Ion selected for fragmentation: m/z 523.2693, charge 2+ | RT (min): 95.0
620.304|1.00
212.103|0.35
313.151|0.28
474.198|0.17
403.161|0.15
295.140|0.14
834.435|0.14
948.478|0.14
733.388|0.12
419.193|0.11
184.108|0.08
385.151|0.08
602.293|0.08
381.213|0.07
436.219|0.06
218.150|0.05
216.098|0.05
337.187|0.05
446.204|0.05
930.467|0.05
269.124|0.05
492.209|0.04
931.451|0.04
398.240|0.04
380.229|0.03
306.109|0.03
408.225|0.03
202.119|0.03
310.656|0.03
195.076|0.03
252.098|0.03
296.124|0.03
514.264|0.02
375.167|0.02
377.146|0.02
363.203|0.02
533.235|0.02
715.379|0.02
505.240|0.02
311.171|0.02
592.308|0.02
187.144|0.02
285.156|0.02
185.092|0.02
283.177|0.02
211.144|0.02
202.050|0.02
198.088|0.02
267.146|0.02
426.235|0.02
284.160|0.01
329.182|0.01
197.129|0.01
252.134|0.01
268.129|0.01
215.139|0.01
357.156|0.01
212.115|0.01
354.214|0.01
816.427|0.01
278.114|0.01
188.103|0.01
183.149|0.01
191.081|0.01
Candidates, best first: {"PSQLGSATER": "60%", "none of these": "40%"}
Observed mass: 1044.524 Da
Peaks accounted for: 185.092 = b2; 188.103 = SQ-CO internal; 198.088 = SQ-H2O internal; 216.098 = SQ internal; 285.156 = a3; 295.140 = b3-H2O; 296.124 = b3-NH3; 310.656 = y6++; 311.171 = SQL-H2O internal; 313.151 = b3; 329.182 = SQL internal; 398.240 = a4; 408.225 = b4-H2O; 426.235 = b4; 514.264 = prec-H2O++; 602.293 = y6-H2O; 620.304 = y6; 715.379 = y7-H2O; 733.388 = y7; 930.467 = y9-H2O; 931.451 = y9-NH3; 948.478 = y9

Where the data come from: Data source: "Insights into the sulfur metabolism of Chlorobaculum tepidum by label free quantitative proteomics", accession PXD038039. Source species: Chlorobaculum tepidum TLS. Sample details: material: whole cell lysate; time: 40 hours post incubation. Digested with trypsin. The technique used to fragment the peptides was HCD.